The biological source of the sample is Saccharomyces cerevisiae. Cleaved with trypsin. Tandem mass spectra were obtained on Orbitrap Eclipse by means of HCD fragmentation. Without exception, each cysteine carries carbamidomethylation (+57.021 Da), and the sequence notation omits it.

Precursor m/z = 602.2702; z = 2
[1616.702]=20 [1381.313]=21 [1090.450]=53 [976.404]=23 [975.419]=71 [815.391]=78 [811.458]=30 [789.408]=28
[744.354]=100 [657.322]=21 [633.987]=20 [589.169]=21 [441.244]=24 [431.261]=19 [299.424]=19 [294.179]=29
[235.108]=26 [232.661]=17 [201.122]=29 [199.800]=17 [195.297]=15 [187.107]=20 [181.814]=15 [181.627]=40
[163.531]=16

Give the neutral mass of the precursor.
1202.526 Da [(m/z − 1.00728) × 2].

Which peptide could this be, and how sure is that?
#1 LDCASSEFFK [99%]

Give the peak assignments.
744.354 = y6, 815.391 = y7, 975.419 = y8, 1090.450 = y9, 201.122 = a2, 294.179 = y2, 441.244 = y3, 657.322 = y5

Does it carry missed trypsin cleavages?
The peptide contains none.

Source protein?
Enolase 1 (ENO1, P00924), residues 246 to 255 (shared; other genes: 1).